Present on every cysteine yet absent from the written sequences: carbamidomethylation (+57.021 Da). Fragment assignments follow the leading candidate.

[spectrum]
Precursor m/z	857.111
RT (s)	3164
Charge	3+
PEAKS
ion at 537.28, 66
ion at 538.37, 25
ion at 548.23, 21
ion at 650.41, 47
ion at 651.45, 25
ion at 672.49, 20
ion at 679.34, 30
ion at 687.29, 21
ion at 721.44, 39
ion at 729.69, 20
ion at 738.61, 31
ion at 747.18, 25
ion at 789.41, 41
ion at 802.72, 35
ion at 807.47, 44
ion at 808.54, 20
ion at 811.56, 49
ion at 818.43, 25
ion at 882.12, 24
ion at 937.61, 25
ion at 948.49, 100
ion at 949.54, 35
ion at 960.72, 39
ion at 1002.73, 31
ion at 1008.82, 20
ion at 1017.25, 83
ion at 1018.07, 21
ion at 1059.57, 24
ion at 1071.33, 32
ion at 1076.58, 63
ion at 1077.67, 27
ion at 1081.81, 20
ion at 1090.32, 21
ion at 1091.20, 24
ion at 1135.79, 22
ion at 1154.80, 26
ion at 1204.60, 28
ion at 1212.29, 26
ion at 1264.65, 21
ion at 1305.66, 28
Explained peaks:
y4: 537.28
y4 13C: 538.37
b5-18: 548.23
y5: 650.41
y5 13C: 651.45
b6: 679.34
y6: 721.44
b13-18^2+: 738.61
b7-18: 789.41
b7: 807.47
b7 13C: 808.54
b14^2+: 811.56
y15^2+: 882.12
y8: 948.49
y8 13C: 949.54
b17^2+: 960.72
y17^2+: 1002.73
b18^2+: 1017.25
y9-17: 1059.57
y18^2+: 1071.33
y9: 1076.58
y9 13C: 1077.67
b19-18^2+: 1081.81
y19^2+: 1135.79
b20^2+: 1154.80
y10: 1204.60
b21^2+: 1212.29
b11: 1264.65
y11: 1305.66
Possible identities:
* EAVEHLQKSELTQQLNALFQDK, 0.99
Elemental formula: C112H181N31O38
Monoisotopic mass: 2568.3184 Da
Matched intensity: 81%
Backbone bonds with an ion: 14 of 21
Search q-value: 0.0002
Source protein: Apolipoprotein A-IV (APOA4, P06727)
Position in protein: 44-65
Measured neutral mass: 2568.311 Da
Order not shown by the fragments: E1-V3, K8-L11, L15-N16, F19-Q20

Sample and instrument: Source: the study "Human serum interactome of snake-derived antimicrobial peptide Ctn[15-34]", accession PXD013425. This one is from Homo sapiens. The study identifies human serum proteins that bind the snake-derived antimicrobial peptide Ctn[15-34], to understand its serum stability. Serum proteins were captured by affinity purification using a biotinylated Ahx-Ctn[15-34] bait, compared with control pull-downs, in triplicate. The peptides result from digestion with trypsin. MS instrument: LTQ Orbitrap Velos | fragmentation: CID. Fragment tolerance: 0.5 m/z.